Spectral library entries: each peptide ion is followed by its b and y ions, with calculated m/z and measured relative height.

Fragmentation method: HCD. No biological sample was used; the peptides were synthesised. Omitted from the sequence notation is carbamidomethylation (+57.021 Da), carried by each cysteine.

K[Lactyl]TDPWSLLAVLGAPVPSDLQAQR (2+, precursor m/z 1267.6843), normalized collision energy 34
175.119 = 133 "y1"
302.171 = 59 "b2"
303.178 = 35 "y2"
374.215 = 33 "y3"
417.198 = 130 "b3"
502.273 = 58 "y4"
615.357 = 550 "y5"
700.330 = 88 "b5"
730.384 = 40 "y6"
787.362 = 59 "b6"
900.446 = 105 "b7"
914.469 = 467 "y8"
1013.530 = 91 "b8"
1013.537 = 91 "y9"
1084.567 = 65 "b9"
1110.590 = 926 "y10"
1181.627 = 256 "y11"
1183.636 = 62 "b10"
1238.649 = 1000 "y12"
1351.733 = 718 "y13"
1353.741 = 40 "b12"
1450.801 = 378 "y14"
1521.831 = 333 "b14"
1521.838 = 333 "y15"
1634.922 = 206 "y16"
1835.039 = 54 "y18"

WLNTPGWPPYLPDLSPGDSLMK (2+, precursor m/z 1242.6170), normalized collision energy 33
147.113 = 79 "y1"
278.153 = 89 "y2"
300.171 = 165 "b2"
391.237 = 33 "y3"
414.214 = 218 "b3"
478.269 = 133 "y4"
515.261 = 98 "b4"
650.318 = 29 "y6"
747.371 = 767 "y7"
815.413 = 413 "y15^2+"
834.403 = 232 "y8"
855.415 = 104 "b7"
947.487 = 264 "y9"
952.468 = 30 "b8"
1062.514 = 32 "y10"
1159.566 = 750 "y11"
1272.650 = 159 "y12"
1325.668 = 46 "b11"
1435.714 = 110 "y13"
1532.766 = 220 "y14"
1629.819 = 1000 "y15"
1969.973 = 51 "y18"

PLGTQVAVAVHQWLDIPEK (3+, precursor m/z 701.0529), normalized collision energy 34
147.113 = 213 "y1"
211.144 = 246 "b2"
268.166 = 147 "b3"
276.155 = 81 "y2"
369.213 = 78 "b4"
373.208 = 1000 "y3"
486.292 = 319 "y4"
497.272 = 70 "b5"
583.304 = 58 "y9^2+"
596.340 = 77 "b6"
601.338 = 81 "b12^2+"
632.838 = 37 "y10^2+"
667.377 = 52 "b7"
668.356 = 24 "y11^2+"
714.403 = 82 "y6"
753.409 = 52 "y13^2+"
766.446 = 63 "b8"
802.943 = 22 "y14^2+"
808.433 = 198 "b15^2+"
837.483 = 111 "b9"
866.973 = 35 "y15^2+"
900.483 = 144 "y7"
936.551 = 29 "b10"
946.007 = 76 "y17^2+"
1002.549 = 25 "y18^2+"
1028.541 = 73 "y8"
1165.600 = 183 "y9"
1201.669 = 35 "b12"
1264.668 = 80 "y10"
1335.706 = 97 "y11"
1434.774 = 59 "y12"
1505.811 = 83 "y13"

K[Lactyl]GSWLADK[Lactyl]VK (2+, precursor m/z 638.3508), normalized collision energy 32
147.113 = 866 "y1"
246.181 = 151 "y2"
258.145 = 1000 "b2"
316.684 = 28 "y5^2+"
345.177 = 892 "b3"
446.297 = 304 "y3"
515.764 = 63 "b8^2+"
531.256 = 50 "b4"
561.324 = 336 "y4"
632.361 = 867 "y5"
644.340 = 14 "b5"
715.377 = 43 "b6"
745.445 = 514 "y6"
830.404 = 108 "b7"
931.525 = 534 "y7"
1018.557 = 458 "y8"
1075.578 = 384 "y9"
1129.589 = 16 "b9"

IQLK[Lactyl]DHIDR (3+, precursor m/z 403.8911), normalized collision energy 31
175.119 = 442 "y1"
242.150 = 177 "b2"
270.648 = 44 "y4^2+"
290.146 = 136 "y2"
328.162 = 56 "y5^2+"
355.234 = 12 "b3"
403.230 = 1000 "y3"
428.220 = 367 "y6^2+"
460.764 = 4 "b7^2+"
484.762 = 578 "y7^2+"
540.289 = 994 "y4"
548.791 = 127 "y8^2+"
555.350 = 2 "b4"
655.316 = 368 "y5"
855.432 = 171 "y6"
968.516 = 15 "y7"

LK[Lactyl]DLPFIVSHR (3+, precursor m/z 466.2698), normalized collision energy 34
156.593 = 18 "y2^2+"
175.119 = 434 "y1"
200.109 = 35 "y3^2+"
249.643 = 45 "y4^2+"
306.185 = 20 "y5^2+"
312.178 = 117 "y2"
314.207 = 183 "b2"
399.210 = 640 "y3"
428.245 = 109 "y7^2+"
429.234 = 631 "b3"
498.278 = 1000 "y4"
542.318 = 377 "b4"
543.316 = 141 "b9^2+"
611.362 = 469 "y5"
639.371 = 104 "b5"
758.431 = 229 "y6"
786.440 = 109 "b6"
855.484 = 188 "y7"
968.568 = 15 "y8"